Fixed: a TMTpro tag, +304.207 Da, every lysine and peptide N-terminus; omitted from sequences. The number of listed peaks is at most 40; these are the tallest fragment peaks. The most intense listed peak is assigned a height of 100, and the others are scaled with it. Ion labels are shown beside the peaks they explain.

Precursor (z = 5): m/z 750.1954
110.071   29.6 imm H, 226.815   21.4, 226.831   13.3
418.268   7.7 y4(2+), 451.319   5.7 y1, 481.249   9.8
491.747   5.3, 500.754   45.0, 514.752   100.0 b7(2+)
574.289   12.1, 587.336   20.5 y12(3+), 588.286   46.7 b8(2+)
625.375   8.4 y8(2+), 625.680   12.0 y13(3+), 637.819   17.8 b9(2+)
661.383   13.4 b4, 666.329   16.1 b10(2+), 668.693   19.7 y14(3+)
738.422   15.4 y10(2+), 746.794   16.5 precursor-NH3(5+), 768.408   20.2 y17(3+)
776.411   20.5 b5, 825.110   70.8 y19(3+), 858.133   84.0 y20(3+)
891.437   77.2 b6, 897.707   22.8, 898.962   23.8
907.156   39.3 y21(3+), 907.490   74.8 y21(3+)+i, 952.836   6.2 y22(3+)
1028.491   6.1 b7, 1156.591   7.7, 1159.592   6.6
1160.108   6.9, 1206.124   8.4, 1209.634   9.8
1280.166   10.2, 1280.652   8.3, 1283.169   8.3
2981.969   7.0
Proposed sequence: GLADDDHFVGLAIDEDRQPELTAERVEK
Estimated confidence: 0.99
Formula: C150[13C]14H262N40[15N]4O55; Explained intensity: 76%; Stretches of unproven order: G1-D4, A12-D14, R17-Q18, P19-E20, L21-E24, R25-E27

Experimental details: The proteins underwent trypsin digestion. These spectra were measured on Orbitrap Fusion Lumos.